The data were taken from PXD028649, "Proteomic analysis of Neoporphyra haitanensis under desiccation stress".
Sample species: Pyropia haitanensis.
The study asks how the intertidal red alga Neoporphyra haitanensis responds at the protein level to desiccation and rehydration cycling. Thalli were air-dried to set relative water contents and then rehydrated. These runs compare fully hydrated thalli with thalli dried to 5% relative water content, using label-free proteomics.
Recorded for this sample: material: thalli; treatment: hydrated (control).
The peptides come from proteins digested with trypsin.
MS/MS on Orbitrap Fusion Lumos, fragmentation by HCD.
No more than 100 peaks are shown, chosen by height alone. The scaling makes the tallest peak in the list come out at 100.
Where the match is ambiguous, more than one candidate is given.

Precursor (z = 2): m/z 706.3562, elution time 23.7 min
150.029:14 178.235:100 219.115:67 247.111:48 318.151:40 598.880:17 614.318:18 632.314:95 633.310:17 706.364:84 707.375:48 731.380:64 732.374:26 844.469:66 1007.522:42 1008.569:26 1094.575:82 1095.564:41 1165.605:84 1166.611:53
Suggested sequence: M(+15.99)VASYLVGSGAGGAR
Confidence: probable, 90%
Modified residues: oxidation on M1; Molecular formula: C59H98N18O20S; Monoisotopic mass: 1410.6925 Da; Precursor mass error: +3.8 ppm; Bonds covered: 6 of 14; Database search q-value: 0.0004; Protein: Uncharacterized protein (I4F81_007035, A0ACC3C3F5); Location: 256-270; Measured neutral mass: 1410.698 Da
Assigned peaks: 632.31 is y8; 731.38 is y9; 844.47 is y10; 1007.52 is y11; 1094.58 is y12; 1165.61 is y13; 247.11 is b2; 318.15 is b3; 219.12 is a2; 1166.61 is y13 isotope